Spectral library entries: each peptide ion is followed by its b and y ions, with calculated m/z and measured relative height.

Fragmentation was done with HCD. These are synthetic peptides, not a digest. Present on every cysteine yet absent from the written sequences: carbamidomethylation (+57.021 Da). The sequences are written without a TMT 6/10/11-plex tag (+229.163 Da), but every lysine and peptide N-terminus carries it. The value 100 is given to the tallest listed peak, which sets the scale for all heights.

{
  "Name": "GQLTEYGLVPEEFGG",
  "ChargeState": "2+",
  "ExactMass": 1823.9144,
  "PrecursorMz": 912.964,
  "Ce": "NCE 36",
  "msms": {"133.061": [11, "y2"],"280.129": [11, "y3"],"287.192": [3, "b1"],"409.172": [4, "y4"],"415.250": [16, "b2"],"528.334": [19, "b3"],"538.214": [2, "y5"],"629.382": [18, "b4"],"635.267": [32, "y6"],"734.336": [3, "y7"],"758.425": [48, "b5"],"921.488": [25, "b6"],"978.509": [100, "b7"],"1091.593": [90, "b8"],"1190.662": [38, "b9"]}
}

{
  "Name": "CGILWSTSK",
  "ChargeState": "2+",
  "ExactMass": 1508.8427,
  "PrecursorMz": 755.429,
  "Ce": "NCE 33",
  "msms": {"376.276": [35, "y1"],"390.201": [50, "b1"],"447.222": [39, "b2"],"463.308": [33, "y2"],"532.321": [41, "y7 2+"],"560.306": [100, "b3"],"564.355": [30, "y3"],"651.387": [84, "y4"],"673.390": [91, "b4"],"837.467": [73, "y5"],"859.470": [34, "b5"],"946.502": [16, "b6"],"950.551": [51, "y6"],"1047.549": [8, "b7"],"1063.635": [8, "y7"],"1120.656": [23, "y8"],"1134.582": [8, "b8"]}
}

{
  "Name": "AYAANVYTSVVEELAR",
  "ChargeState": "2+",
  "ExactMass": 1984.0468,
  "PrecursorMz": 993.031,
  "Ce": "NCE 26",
  "msms": {"175.119": [46, "y1"],"301.207": [83, "b1"],"359.240": [30, "y3"],"464.271": [70, "b2"],"488.283": [44, "y4"],"535.308": [76, "b3"],"606.345": [71, "b4"],"617.325": [18, "y5"],"716.394": [20, "y6"],"720.388": [51, "b5"],"815.462": [8, "y7"],"819.456": [89, "b6"],"902.494": [23, "y8"],"982.520": [35, "b7"],"1003.542": [40, "y9"],"1083.567": [26, "b8"],"1166.605": [100, "y10"],"1170.599": [11, "b9"],"1265.674": [30, "y11"],"1269.668": [13, "b10"],"1368.736": [18, "b11"],"1379.717": [51, "y12"],"1450.754": [60, "y13"],"1497.779": [27, "b12"],"1521.791": [52, "y14"],"1626.821": [21, "b13"],"1684.854": [43, "y15"],"1810.943": [8, "b15"]}
}

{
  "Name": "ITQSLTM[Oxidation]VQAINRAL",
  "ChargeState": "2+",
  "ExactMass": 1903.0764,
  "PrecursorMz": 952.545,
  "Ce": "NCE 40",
  "msms": {"203.139": [3, "y2"],"343.254": [100, "b1"],"359.240": [9, "y3"],"444.302": [51, "b2"],"473.283": [14, "y4"],"572.361": [46, "b3"],"586.367": [17, "y5"],"657.404": [18, "y6"],"659.393": [67, "b4"],"772.477": [33, "b5"],"785.463": [11, "y7"],"873.524": [31, "b6"],"884.531": [19, "y8"],"1020.560": [6, "b7"]}
}